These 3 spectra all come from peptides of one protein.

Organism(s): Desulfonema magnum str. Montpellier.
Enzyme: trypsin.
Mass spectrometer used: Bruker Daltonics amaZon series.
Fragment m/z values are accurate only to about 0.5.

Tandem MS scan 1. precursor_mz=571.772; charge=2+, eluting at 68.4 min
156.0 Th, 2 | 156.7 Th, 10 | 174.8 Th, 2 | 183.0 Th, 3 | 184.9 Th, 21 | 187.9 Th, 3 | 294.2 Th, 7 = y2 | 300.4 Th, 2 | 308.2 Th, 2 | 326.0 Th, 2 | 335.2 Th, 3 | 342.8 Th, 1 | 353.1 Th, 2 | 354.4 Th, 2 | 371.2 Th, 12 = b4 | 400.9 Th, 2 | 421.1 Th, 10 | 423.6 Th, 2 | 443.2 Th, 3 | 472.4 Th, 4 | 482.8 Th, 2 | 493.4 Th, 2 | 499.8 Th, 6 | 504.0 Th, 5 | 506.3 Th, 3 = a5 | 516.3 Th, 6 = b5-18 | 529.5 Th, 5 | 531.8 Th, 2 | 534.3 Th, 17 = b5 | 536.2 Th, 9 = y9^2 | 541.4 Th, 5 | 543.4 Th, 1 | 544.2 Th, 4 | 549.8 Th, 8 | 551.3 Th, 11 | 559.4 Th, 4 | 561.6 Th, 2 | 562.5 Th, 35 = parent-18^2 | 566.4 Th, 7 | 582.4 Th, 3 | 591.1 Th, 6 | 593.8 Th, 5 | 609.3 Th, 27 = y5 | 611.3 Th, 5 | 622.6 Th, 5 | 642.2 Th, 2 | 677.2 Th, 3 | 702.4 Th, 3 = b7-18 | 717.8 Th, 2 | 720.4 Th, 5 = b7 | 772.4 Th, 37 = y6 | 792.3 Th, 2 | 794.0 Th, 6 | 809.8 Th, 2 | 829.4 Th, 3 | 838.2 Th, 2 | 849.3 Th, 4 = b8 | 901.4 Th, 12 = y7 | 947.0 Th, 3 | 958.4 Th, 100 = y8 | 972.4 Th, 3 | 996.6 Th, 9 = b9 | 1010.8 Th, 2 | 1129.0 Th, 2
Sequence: ALGEYGEEFK
Chance of being right: 99%

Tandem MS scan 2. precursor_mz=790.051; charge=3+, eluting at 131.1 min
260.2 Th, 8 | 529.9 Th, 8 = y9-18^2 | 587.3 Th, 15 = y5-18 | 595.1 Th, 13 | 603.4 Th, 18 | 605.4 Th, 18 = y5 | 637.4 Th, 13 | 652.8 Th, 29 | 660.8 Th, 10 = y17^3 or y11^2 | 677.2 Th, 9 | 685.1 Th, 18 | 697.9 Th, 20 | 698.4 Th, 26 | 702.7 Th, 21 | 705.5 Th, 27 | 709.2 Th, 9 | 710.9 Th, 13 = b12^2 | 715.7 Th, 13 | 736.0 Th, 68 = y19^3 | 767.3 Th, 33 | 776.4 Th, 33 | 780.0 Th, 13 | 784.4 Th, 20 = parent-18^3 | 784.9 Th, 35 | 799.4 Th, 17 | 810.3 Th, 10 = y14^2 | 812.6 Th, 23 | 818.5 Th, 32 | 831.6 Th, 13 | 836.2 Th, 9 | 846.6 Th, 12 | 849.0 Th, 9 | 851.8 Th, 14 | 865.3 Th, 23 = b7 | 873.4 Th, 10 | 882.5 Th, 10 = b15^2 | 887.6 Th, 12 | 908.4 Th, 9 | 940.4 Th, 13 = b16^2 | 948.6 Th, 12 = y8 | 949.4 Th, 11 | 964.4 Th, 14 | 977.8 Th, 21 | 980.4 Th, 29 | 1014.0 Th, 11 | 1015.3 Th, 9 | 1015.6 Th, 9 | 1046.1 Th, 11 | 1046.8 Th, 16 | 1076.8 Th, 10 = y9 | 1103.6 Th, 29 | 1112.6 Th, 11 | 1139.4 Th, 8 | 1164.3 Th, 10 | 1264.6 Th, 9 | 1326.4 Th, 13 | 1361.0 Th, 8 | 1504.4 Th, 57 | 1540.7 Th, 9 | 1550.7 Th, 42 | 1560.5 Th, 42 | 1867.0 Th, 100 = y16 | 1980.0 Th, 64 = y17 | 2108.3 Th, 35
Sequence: YPQIFTDLADKQEITDDLDK
Chance of being right: 98%

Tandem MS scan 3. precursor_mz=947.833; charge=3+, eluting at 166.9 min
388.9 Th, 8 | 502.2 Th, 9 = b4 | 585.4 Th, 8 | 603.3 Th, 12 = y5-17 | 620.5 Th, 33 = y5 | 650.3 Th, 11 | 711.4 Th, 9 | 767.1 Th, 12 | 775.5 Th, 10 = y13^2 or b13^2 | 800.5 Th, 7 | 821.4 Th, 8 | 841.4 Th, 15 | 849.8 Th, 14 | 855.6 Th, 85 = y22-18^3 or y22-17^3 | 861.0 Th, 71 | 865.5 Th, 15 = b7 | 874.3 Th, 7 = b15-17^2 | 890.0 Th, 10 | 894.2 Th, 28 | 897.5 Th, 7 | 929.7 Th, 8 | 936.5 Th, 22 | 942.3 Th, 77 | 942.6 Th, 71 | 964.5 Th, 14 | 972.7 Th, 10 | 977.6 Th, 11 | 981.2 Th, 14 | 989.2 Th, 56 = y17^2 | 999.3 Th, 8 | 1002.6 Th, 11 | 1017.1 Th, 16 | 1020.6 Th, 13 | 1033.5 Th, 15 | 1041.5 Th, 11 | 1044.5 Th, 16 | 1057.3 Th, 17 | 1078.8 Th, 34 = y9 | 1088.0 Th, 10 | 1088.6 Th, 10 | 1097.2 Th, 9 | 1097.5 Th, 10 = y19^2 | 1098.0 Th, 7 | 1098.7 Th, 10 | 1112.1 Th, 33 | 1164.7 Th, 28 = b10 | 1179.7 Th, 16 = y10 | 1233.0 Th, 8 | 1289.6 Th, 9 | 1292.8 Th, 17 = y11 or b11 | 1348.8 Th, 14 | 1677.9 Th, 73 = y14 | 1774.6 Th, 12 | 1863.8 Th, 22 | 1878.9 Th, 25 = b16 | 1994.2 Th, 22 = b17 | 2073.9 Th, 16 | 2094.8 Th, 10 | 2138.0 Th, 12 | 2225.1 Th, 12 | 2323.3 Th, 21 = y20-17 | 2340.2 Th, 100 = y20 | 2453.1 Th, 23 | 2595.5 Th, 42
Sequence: YPQIFTDLADKQEITDDLDKLMTK
Chance of being right: 99%

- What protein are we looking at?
  ATP synthase subunit alpha (atpA, A0A975BXY0).

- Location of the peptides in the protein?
  YPQIFTDLADKQEITDDLDK (477-496), YPQIFTDLADKQEITDDLDKLMTK (477-500), ALGEYGEEFK (501-510).

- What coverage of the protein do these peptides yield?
  7% (34 of 513 residues).